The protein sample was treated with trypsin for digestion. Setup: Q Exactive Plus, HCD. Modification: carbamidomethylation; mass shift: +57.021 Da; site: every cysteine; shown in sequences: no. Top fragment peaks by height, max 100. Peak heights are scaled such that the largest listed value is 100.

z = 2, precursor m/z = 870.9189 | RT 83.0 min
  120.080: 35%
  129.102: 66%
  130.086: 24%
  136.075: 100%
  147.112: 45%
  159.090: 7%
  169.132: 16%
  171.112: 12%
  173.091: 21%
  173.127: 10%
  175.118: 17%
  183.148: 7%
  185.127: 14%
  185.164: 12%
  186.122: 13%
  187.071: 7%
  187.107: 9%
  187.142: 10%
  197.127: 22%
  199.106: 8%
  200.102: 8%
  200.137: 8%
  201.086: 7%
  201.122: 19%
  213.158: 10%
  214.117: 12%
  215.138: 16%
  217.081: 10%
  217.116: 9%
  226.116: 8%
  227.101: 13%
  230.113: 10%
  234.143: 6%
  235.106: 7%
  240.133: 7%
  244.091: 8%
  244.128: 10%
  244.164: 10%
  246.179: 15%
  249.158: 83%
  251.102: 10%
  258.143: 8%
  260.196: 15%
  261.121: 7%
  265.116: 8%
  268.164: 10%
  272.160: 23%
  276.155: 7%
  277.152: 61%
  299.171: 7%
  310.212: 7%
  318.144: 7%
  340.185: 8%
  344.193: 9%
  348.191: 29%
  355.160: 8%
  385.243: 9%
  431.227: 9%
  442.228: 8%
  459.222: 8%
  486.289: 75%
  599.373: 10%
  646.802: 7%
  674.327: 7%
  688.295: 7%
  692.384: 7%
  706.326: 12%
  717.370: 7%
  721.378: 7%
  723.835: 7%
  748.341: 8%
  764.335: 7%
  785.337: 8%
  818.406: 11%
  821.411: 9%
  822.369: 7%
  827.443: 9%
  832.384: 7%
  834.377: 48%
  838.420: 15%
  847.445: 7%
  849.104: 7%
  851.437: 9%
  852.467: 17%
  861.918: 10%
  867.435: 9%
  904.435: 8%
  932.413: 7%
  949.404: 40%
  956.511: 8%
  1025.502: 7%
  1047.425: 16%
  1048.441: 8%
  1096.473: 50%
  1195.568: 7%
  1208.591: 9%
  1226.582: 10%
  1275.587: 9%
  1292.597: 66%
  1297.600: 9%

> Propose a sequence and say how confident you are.
YIATPVFDGASEEDVK
Estimated confidence: 0.99

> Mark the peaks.
Imm-F at 120.08 | y(1)-H2O at 129.10 | y(1)-NH3 at 130.09 | Imm-Y at 136.08 | y(1) at 147.11 | int PV-CO at 169.13 | int TP-CO at 171.11 | int AT at 173.09 | int IA at 185.13 | int PV at 197.13 | int TP at 199.11 | int SE at 217.08 | int DGA at 244.09 | y(2) at 246.18 | a(2) at 249.16 | b(2) at 277.15 | int PVF at 344.19 | b(3) at 348.19 | b(4)-H2O at 431.23 | int PVFD at 459.22 | y(12)(2+) at 646.80 | y(6) at 706.33 | y(14)-H2O(2+) at 723.84 | y(8) at 834.38 | p-H2O(2+) at 861.92 | y(9) at 949.40 | y(10) at 1096.47 | y(12)-NH3 at 1275.59 | y(12) at 1292.60

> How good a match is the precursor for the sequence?
The calculated m/z equals 870.9200; accordingly, the error equals -1.2 ppm.

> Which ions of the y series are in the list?
y1, y2, y6, y8, y9, y10 and y12.

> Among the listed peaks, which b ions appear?
b2 and b3.